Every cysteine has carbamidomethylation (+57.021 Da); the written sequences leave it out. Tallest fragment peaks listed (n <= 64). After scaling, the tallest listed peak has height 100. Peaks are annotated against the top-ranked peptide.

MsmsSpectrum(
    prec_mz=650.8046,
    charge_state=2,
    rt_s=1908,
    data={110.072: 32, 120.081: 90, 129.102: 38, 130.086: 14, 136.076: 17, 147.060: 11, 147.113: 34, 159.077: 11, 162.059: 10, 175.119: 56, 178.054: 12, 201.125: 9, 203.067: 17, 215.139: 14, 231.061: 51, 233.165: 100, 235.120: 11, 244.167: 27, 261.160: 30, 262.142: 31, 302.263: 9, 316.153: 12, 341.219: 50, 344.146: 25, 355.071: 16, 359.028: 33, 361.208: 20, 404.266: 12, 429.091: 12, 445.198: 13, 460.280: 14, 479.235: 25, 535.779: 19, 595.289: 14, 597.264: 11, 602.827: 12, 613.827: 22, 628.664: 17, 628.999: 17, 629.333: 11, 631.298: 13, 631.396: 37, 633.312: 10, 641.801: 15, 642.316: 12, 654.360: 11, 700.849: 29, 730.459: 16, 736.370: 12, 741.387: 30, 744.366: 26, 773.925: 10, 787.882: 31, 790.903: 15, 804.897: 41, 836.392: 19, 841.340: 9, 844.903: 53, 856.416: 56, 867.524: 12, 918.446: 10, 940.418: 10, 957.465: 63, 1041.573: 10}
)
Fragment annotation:
y9+ 957.465
y8+ 856.416
b2+ 231.061
y1-H2O+ 129.102
y1+ 147.113
imm H 110.072
y2+ 262.142
y7+ 741.387
b3+ 344.146
y9++ 479.235
y3+ 361.208
y10++ 535.779
a2+ 203.067
prec-H2O++ 641.801
y1-NH3+ 130.086
y4+ 460.280
b4+ 445.198
a3+ 316.153
y6+ 654.360
b8+ 841.340
Match: DDLTDSGHVVDK, probability 99%
Precursor mass error: +0.3 ppm
Observed mass: 1299.595 Da

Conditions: Source species: Ectocarpus siliculosus. Sample details: strain: Ec32; material: histones from isolated nuclei; extract: acid-extracted histones, SDS-PAGE gel band, protease digest. Digestion enzyme: trypsin. Instrument = Q Exactive HF-X; fragmentation = HCD.